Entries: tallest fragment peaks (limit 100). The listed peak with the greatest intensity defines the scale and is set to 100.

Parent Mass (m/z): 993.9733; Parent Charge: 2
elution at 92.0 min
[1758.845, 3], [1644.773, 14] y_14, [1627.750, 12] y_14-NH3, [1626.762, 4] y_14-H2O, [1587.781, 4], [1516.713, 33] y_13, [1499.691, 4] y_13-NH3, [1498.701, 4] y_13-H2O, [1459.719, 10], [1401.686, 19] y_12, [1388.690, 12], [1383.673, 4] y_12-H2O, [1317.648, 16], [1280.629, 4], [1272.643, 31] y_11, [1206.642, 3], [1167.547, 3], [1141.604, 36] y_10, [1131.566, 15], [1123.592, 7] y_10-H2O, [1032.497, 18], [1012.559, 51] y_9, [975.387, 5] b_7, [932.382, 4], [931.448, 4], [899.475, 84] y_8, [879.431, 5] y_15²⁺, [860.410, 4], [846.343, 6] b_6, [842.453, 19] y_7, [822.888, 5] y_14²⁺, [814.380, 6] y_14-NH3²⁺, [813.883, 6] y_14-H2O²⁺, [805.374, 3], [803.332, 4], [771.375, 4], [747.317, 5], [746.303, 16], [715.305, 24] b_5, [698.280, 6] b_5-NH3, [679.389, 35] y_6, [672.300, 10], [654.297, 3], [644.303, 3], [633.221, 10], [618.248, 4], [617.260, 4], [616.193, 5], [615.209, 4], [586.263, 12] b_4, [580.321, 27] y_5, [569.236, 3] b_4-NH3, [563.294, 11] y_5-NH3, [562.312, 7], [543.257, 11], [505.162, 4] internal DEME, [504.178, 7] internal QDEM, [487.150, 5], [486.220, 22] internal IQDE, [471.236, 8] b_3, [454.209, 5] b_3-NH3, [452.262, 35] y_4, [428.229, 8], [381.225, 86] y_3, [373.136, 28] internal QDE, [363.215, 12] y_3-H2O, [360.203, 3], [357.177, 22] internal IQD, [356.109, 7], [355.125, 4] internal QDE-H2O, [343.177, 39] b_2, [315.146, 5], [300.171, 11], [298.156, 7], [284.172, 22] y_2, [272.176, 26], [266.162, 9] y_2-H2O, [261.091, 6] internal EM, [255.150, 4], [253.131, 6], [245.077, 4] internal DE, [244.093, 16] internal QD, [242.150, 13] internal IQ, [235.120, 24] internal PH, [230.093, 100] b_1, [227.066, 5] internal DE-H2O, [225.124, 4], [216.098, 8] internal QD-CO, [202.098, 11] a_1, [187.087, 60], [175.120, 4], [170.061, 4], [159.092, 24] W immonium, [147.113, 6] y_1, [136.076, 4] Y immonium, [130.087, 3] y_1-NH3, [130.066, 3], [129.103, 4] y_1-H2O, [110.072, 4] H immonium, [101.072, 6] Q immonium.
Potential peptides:
* [Carbamyl]-WIQDEMELGYVQAPHK, confident
Modified residues: carbamylation on the N-terminus
Monoisotopic mass: 1985.9305 Da
Matched intensity: 74%
From protein: Protein-arginine deiminase type-3 (PADI3, Q9ULW8)
Protein positions: 347-362
Taxon: Homo sapiens
Order not fixed by the main ion series: none

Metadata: This sample is of Homo sapiens origin. The protease used was trypsin. Spectra were acquired by HCD fragmentation.